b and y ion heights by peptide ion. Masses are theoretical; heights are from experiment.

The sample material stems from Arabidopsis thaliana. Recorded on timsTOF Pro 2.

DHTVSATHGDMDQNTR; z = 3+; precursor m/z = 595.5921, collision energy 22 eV
m/z = 354.141 h = 58.1 annotation = b_3
m/z = 518.268 h = 22.9 annotation = y_4
m/z = 611.278 h = 61.9 annotation = b_6
m/z = 766.842 h = 100.0 annotation = y_14++
m/z = 936.384 h = 85.7 annotation = y_8
m/z = 1073.443 h = 48.6 annotation = y_9
m/z = 1174.491 h = 81.9 annotation = y_10

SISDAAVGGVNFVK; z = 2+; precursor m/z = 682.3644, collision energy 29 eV
m/z = 474.219 h = 23.2 annotation = b_5
m/z = 507.293 h = 71.7 annotation = y_4
m/z = 545.257 h = 80.4 annotation = b_6
m/z = 606.361 h = 56.5 annotation = y_5
m/z = 644.325 h = 100.0 annotation = b_7
m/z = 663.382 h = 8.7 annotation = y_6
m/z = 720.404 h = 85.5 annotation = y_7
m/z = 819.472 h = 71.0 annotation = y_8
m/z = 857.436 h = 29.0 annotation = b_10
m/z = 890.509 h = 73.2 annotation = y_9
m/z = 1118.548 h = 61.6 annotation = b_12
m/z = 1163.605 h = 30.4 annotation = y_12
m/z = 1217.616 h = 47.1 annotation = b_13

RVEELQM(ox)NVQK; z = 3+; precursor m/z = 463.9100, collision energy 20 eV
m/z = 275.171 h = 54.0 annotation = y_2
m/z = 378.206 h = 100.0 annotation = b_6++
m/z = 385.219 h = 44.6 annotation = b_3
m/z = 488.283 h = 76.2 annotation = y_4
m/z = 514.262 h = 34.6 annotation = b_4
m/z = 627.346 h = 24.8 annotation = b_5
m/z = 635.318 h = 28.7 annotation = y_5
m/z = 763.377 h = 31.2 annotation = y_6

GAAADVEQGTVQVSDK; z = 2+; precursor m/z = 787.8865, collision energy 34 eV
m/z = 386.167 h = 40.4 annotation = b_5
m/z = 448.240 h = 31.8 annotation = y_4
m/z = 485.235 h = 47.5 annotation = b_6
m/z = 576.299 h = 51.0 annotation = y_5
m/z = 614.278 h = 100.0 annotation = b_7
m/z = 675.367 h = 5.1 annotation = y_6
m/z = 742.337 h = 34.8 annotation = b_8
m/z = 776.415 h = 38.4 annotation = y_7
m/z = 833.436 h = 50.0 annotation = y_8
m/z = 961.495 h = 48.5 annotation = y_9
m/z = 1090.537 h = 22.7 annotation = y_10
m/z = 1189.606 h = 34.8 annotation = y_11
m/z = 1226.601 h = 5.6 annotation = b_13
m/z = 1304.633 h = 23.2 annotation = y_12
m/z = 1375.670 h = 19.7 annotation = y_13

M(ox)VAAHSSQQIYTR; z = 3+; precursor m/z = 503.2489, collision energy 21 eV
m/z = 350.658 h = 91.7 annotation = b_7++
m/z = 389.185 h = 70.3 annotation = b_4
m/z = 439.230 h = 96.8 annotation = y_3
m/z = 552.314 h = 78.5 annotation = y_4
m/z = 560.281 h = 81.6 annotation = y_9++
m/z = 595.799 h = 100.0 annotation = y_10++
m/z = 631.318 h = 49.4 annotation = y_11++
m/z = 680.373 h = 85.4 annotation = y_5
m/z = 808.431 h = 65.8 annotation = y_6
m/z = 828.367 h = 67.7 annotation = b_8
m/z = 895.463 h = 29.1 annotation = y_7
m/z = 956.425 h = 26.6 annotation = b_9

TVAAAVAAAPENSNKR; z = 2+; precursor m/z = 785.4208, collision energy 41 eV
m/z = 272.160 h = 42.1 annotation = b_3
m/z = 343.198 h = 32.3 annotation = b_4
m/z = 414.235 h = 50.6 annotation = b_5
m/z = 504.289 h = 48.8 annotation = y_4
m/z = 513.303 h = 50.6 annotation = b_6
m/z = 584.340 h = 43.3 annotation = b_7
m/z = 655.377 h = 41.5 annotation = b_8
m/z = 747.374 h = 40.2 annotation = y_6
m/z = 844.427 h = 62.2 annotation = y_7
m/z = 915.464 h = 34.8 annotation = y_8
m/z = 986.501 h = 100.0 annotation = y_9
m/z = 1057.538 h = 34.8 annotation = y_10
m/z = 1156.607 h = 45.7 annotation = y_11
m/z = 1227.644 h = 29.3 annotation = y_12
m/z = 1369.718 h = 30.5 annotation = y_14

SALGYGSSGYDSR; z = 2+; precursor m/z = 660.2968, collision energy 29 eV
m/z = 272.160 h = 46.0 annotation = b_3
m/z = 329.182 h = 51.9 annotation = b_4
m/z = 492.245 h = 67.9 annotation = b_5
m/z = 540.241 h = 32.1 annotation = y_4
m/z = 597.263 h = 37.4 annotation = y_5
m/z = 684.295 h = 39.0 annotation = y_6
m/z = 771.327 h = 53.5 annotation = y_7
m/z = 828.348 h = 77.5 annotation = y_8
m/z = 991.412 h = 54.0 annotation = y_9
m/z = 1048.433 h = 100.0 annotation = y_10

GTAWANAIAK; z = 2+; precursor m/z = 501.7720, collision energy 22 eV
m/z = 402.271 h = 18.3 annotation = y_4
m/z = 516.314 h = 100.0 annotation = y_5
m/z = 587.351 h = 81.7 annotation = y_6
m/z = 773.430 h = 83.6 annotation = y_7
m/z = 844.468 h = 95.2 annotation = y_8

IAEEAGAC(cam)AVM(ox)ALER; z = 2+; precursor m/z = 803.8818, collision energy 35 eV
m/z = 443.214 h = 67.6 annotation = b_4
m/z = 571.272 h = 50.3 annotation = b_6
m/z = 635.318 h = 22.3 annotation = y_5
m/z = 642.309 h = 100.0 annotation = b_7
m/z = 805.424 h = 54.0 annotation = y_7
m/z = 965.454 h = 43.9 annotation = y_8
m/z = 1093.513 h = 48.9 annotation = y_10
m/z = 1119.481 h = 50.3 annotation = b_11
m/z = 1164.550 h = 50.3 annotation = y_11

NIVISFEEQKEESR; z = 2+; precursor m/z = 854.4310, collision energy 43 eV
m/z = 228.134 h = 35.8 annotation = b_2
m/z = 262.151 h = 93.3 annotation = y_2
m/z = 327.203 h = 100.0 annotation = b_3
m/z = 440.287 h = 90.0 annotation = b_4
m/z = 520.236 h = 47.5 annotation = y_4
m/z = 648.331 h = 100.0 annotation = y_5
m/z = 674.387 h = 93.3 annotation = b_6
m/z = 776.390 h = 85.8 annotation = y_6
m/z = 905.432 h = 47.5 annotation = y_7
m/z = 1181.543 h = 55.8 annotation = y_9
m/z = 1268.575 h = 37.5 annotation = y_10
m/z = 1381.659 h = 49.2 annotation = y_11
m/z = 1480.728 h = 42.5 annotation = y_12

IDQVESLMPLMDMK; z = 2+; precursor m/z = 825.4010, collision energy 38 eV
m/z = 278.153 h = 23.7 annotation = y_2
m/z = 357.177 h = 56.7 annotation = b_3
m/z = 456.245 h = 60.8 annotation = b_4
m/z = 524.221 h = 22.7 annotation = y_4
m/z = 637.305 h = 95.9 annotation = y_5
m/z = 734.358 h = 100.0 annotation = y_6
m/z = 865.398 h = 54.6 annotation = y_7
m/z = 916.444 h = 91.7 annotation = b_8
m/z = 978.482 h = 63.9 annotation = y_8
m/z = 1065.514 h = 61.9 annotation = y_9
m/z = 1194.557 h = 72.2 annotation = y_10

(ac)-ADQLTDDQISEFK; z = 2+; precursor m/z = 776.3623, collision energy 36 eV
m/z = 357.140 h = 89.1 annotation = b_3
m/z = 470.225 h = 67.2 annotation = b_4
m/z = 510.256 h = 91.4 annotation = y_4
m/z = 623.340 h = 100.0 annotation = y_5
m/z = 751.398 h = 57.0 annotation = y_6
m/z = 866.425 h = 55.5 annotation = y_7
m/z = 981.452 h = 54.7 annotation = y_8
m/z = 1082.500 h = 75.0 annotation = y_9
m/z = 1195.584 h = 53.9 annotation = y_10

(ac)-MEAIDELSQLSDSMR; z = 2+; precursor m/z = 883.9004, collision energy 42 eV
m/z = 303.101 h = 84.5 annotation = b_2
m/z = 374.138 h = 74.7 annotation = b_3
m/z = 393.191 h = 67.2 annotation = y_3
m/z = 487.222 h = 100.0 annotation = b_4
m/z = 508.218 h = 53.5 annotation = y_4
m/z = 595.250 h = 89.1 annotation = y_5
m/z = 602.249 h = 54.0 annotation = b_5
m/z = 708.334 h = 93.1 annotation = y_6
m/z = 731.292 h = 43.1 annotation = b_6
m/z = 836.393 h = 50.0 annotation = y_7
m/z = 844.376 h = 46.0 annotation = b_7
m/z = 923.425 h = 50.0 annotation = y_8
m/z = 931.408 h = 22.4 annotation = b_8
m/z = 1036.509 h = 66.7 annotation = y_9
m/z = 1165.552 h = 27.6 annotation = y_10
m/z = 1280.579 h = 60.9 annotation = y_11
m/z = 1393.663 h = 58.1 annotation = y_12
m/z = 1593.742 h = 32.8 annotation = y_14

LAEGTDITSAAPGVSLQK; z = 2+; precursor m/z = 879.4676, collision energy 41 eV
m/z = 314.171 h = 43.2 annotation = b_3
m/z = 472.240 h = 39.6 annotation = b_5
m/z = 475.287 h = 100.0 annotation = y_4
m/z = 587.267 h = 24.5 annotation = b_6
m/z = 700.351 h = 88.5 annotation = b_7
m/z = 728.430 h = 54.7 annotation = y_7
m/z = 799.467 h = 43.9 annotation = y_8
m/z = 801.399 h = 80.6 annotation = b_8
m/z = 870.504 h = 57.6 annotation = y_9
m/z = 888.431 h = 79.2 annotation = b_9
m/z = 957.536 h = 34.5 annotation = y_10
m/z = 959.468 h = 37.4 annotation = b_10
m/z = 1030.505 h = 57.6 annotation = b_11
m/z = 1058.584 h = 51.1 annotation = y_11
m/z = 1171.668 h = 22.3 annotation = y_12
m/z = 1283.648 h = 64.0 annotation = b_14